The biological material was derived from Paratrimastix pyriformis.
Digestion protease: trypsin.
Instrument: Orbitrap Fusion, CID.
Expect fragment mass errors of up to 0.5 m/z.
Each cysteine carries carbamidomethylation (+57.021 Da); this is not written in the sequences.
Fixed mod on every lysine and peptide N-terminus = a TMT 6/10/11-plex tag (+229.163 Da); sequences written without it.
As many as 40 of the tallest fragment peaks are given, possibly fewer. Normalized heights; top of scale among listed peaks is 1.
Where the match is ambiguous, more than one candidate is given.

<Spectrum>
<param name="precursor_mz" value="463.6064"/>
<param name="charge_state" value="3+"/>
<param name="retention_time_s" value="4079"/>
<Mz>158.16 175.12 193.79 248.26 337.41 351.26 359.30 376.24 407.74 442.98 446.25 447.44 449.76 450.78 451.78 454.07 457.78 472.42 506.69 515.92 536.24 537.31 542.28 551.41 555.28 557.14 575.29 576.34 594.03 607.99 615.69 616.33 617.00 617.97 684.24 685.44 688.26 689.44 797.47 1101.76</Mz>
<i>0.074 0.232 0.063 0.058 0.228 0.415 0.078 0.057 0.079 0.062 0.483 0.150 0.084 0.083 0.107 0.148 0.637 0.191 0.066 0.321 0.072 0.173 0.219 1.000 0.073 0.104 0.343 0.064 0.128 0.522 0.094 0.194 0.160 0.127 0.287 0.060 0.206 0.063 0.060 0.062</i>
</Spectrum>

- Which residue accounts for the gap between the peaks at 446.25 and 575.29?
  Gap: 129.04 | Match: glutamate (E) | Residue mass: 129.04

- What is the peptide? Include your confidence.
  RVSELESALR, probability 0.99

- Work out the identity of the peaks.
  y1-NH3 158.16 | y1 175.12 | b1²⁺ 193.79 | b4²⁺ 351.26 | y3 359.30 | b5²⁺ 407.74 | y4 446.25 | y4+i 447.44 | precursor-H2O³⁺ 457.78 | b6²⁺ 472.42 | b7-H2O²⁺ 506.69 | b7²⁺ 515.92 | b8-H2O²⁺ 542.28 | b8²⁺ 551.41 | b3-NH3 555.28 | y5 575.29 | y5+i 576.34 | b9²⁺ 607.99 | b4-NH3 684.24 | y6 688.26 | y6+i 689.44 | b5-NH3 797.47 | b8 1101.76

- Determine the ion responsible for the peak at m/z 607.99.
  You are looking at b9²⁺ at m/z 607.99, which corresponds to the first 9 residues (RVSELESAL), charge 2+.

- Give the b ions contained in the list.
  b1, b4, b5, b6, b7, b8 and b9.

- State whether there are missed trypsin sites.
  1, after R1.

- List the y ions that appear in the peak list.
  y1, y3, y4, y5 and y6.